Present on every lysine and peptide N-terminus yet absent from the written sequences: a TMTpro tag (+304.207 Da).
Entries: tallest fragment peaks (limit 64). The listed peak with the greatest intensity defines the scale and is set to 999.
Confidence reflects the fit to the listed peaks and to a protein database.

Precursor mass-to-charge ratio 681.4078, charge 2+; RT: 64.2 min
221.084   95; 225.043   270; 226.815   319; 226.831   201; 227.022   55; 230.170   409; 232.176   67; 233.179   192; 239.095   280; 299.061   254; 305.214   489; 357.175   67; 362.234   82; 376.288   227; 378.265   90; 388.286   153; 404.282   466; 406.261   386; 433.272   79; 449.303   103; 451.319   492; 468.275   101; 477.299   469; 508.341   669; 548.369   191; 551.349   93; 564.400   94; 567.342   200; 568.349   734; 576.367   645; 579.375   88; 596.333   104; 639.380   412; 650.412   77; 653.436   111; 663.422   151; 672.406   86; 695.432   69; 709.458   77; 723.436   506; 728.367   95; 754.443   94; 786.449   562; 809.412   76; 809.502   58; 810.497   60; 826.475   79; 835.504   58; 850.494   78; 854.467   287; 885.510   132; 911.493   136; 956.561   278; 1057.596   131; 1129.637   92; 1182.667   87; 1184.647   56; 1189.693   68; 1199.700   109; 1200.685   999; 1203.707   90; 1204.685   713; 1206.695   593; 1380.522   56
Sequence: TAVFMGK - firm, 99%
Mods: only the fixed ones | Molecular formula: C50[13C]14H106N10[15N]4O15S | Mass error: -1.7 ppm | Share of listed intensity explained: 41% | From protein: Penicillin G acylase (Bd2313, Q6MKS0) | Location: 307-313 | Neutral mass: 1360.801 Da | Stretches of unproven order: none
Peak assignments: whole tag at 305.21, a1+ at 378.27, b1+ at 406.26, a2+ at 449.30, y1+ at 451.32, b2+ at 477.30, y2+ at 508.34, a3+ at 548.37, b3+ at 576.37, y3+ at 639.38, prec-H2O++ at 672.41, b4+ at 723.44, y4+ at 786.45, a5+ at 826.48, b5+ at 854.47, y5+ at 885.51, b6+ at 911.49, y6+ at 956.56

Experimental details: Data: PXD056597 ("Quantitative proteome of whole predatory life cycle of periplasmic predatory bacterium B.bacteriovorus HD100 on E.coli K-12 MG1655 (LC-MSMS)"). The sample comes from Bdellovibrio bacteriovorus HD100. Experimental condition: strain: HD100 and K-12 MG1655; material: cell pellet; genotype: wild type; medium: Ca/HEPES buffer. The peptides come from proteins digested with trypsin. MS instrument: Orbitrap Fusion Lumos.